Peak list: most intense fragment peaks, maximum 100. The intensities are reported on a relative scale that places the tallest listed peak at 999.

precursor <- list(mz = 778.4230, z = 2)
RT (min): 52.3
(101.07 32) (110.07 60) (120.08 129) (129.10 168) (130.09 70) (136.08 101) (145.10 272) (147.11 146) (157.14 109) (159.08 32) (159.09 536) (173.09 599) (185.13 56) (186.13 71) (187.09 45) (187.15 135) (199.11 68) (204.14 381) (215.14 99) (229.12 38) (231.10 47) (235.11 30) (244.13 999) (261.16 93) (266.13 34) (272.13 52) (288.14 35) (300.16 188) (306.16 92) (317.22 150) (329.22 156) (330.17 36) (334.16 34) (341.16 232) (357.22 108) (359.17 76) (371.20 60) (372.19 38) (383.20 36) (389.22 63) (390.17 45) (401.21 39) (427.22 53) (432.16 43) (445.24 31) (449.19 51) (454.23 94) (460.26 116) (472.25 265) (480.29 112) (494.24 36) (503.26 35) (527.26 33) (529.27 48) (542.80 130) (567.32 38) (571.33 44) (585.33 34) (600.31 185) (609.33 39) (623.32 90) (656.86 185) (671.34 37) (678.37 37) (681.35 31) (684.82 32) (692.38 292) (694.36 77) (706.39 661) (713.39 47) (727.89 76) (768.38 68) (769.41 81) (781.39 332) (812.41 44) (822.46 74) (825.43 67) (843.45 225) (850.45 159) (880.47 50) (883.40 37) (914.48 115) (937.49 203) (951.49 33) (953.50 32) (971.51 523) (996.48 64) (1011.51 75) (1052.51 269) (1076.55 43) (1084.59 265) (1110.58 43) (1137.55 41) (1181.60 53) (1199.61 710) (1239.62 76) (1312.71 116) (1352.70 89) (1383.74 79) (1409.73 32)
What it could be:
1. TAAIDLGAHPEYLGK (high, 99%)
Monoisotopic mass: 1554.8042 Da | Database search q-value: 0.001 | Source protein: Ornithine carbamoyltransferase (argF, A0AAW9K323) | Residues: 67-81 | Measured neutral mass: 1554.831 Da | Order not fixed by the main ion series: none
Fragment assignments: 147.11 is y1, 204.14 is y2, 317.22 is y3, 480.29 is y4, 609.33 is y5, 706.39 is y6, 843.45 is y7, 914.48 is y8, 971.51 is y9, 1084.59 is y10, 542.80 is y10++, 1199.61 is y11, 600.31 is y11++, 1312.71 is y12, 656.86 is y12++, 1383.74 is y13, 692.38 is y13++, 727.89 is y14++, 173.09 is b2, 244.13 is b3, 357.22 is b4, 472.25 is b5, 585.33 is b6, 713.39 is b8, 850.45 is b9, 1076.55 is b11, 1239.62 is b12, 1352.70 is b13, 1409.73 is b14, 129.10 is y1-H2O, 130.09 is y1-NH3, 186.13 is y2-H2O, 825.43 is y7-H2O, 953.50 is y9-H2O, 1181.60 is y11-H2O, 454.23 is b5-H2O, 567.32 is b6-H2O, 145.10 is a2, 329.22 is a4, 822.46 is a9, 157.14 is internal AI-CO, 185.13 is internal AI, 229.12 is internal ID, 266.13 is internal GAH, 300.16 is internal AID, 390.17 is internal PEY, 503.26 is internal PEYL, 110.07 is immonium H, 136.08 is immonium Y

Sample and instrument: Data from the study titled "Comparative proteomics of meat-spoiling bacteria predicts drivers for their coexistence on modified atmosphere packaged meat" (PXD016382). The sample: material: bacterial cells; medium: meat simulation medium; time: exponential growth phase. Proteolysis was carried out with trypsin. How were the spectra acquired? On Q Exactive HF-X, using HCD.